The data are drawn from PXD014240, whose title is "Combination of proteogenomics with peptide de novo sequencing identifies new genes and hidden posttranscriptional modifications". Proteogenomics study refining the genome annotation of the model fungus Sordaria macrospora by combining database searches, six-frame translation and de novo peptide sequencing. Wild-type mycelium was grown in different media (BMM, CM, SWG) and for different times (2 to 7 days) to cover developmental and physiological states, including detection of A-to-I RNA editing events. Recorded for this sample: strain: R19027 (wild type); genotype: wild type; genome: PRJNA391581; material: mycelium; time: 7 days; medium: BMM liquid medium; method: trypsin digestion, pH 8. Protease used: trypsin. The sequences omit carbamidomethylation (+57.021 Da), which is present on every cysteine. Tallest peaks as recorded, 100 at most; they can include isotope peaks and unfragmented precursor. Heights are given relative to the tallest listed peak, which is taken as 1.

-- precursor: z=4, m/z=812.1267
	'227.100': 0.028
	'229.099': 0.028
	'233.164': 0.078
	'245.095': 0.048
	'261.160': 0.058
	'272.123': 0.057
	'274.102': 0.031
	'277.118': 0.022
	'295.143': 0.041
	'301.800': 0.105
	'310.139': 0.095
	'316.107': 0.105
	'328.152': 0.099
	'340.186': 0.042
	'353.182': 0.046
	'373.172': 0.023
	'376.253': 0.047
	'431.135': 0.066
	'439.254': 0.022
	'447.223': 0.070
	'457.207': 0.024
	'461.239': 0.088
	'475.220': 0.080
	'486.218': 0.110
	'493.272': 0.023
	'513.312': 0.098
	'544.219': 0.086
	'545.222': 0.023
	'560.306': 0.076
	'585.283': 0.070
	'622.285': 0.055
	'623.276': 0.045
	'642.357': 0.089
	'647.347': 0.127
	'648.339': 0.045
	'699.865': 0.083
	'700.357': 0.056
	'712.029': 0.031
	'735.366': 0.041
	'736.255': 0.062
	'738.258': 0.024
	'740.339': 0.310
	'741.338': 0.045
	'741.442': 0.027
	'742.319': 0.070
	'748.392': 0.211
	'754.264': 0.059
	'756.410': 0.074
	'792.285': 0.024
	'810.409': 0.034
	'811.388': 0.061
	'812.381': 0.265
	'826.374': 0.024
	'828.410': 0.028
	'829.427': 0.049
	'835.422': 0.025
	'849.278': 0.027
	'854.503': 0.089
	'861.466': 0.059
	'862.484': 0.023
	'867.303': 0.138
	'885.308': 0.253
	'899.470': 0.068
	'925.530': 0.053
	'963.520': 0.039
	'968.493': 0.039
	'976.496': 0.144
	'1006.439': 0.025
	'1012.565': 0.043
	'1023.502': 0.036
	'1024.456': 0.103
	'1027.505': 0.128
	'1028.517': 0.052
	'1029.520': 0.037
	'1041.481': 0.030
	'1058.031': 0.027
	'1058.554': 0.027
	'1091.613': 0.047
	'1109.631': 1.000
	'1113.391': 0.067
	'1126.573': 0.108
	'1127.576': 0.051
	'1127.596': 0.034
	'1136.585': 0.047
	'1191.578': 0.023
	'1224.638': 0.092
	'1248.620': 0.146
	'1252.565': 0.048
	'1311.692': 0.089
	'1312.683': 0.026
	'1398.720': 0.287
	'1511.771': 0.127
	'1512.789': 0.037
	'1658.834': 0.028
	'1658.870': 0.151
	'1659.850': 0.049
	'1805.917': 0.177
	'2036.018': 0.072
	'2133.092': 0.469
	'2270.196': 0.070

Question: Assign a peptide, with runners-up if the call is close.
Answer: AFM(+15.99)TDDGMPMPTEFFLSSDPSAIVEHTKK
Est. probability: 95%
Alternative assignments: none

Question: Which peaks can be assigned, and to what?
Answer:
376.253: y3
513.312: y4
642.357: y5
854.503: y7
925.530: y8
1012.565: y9
1109.631: y10
1224.638: y11
1311.692: y12
1398.720: y13
699.865: y13^2+
1511.771: y14
756.410: y14^2+
1658.870: y15
1805.917: y16
2036.018: y18
2133.092: y19
754.264: b7
885.308: b8
1113.391: b10
1091.613: y10-H2O
647.347: y12-H2O^2+
1058.031: y19-H2O^2+
1058.554: y19-NH3^2+
736.255: b7-H2O
867.303: b8-H2O
229.099: int(MP)
233.164: int(FL-CO)
261.160: int(FL)
277.118: int(EF)
295.143: int(FF)
475.220: int(PTEF)
622.285: int(PTEFF)
735.366: int(PTEFFL)

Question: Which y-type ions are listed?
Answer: y3, y4, y5, y7, y8, y9, y10, y11, y12, y13, y14, y15, y16, y18 and y19.

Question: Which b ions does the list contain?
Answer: b7, b8 and b10.

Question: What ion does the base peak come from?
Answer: m/z 1109.631 = y10; the last 10 residues (PSAIVEHTKK), charge 1+.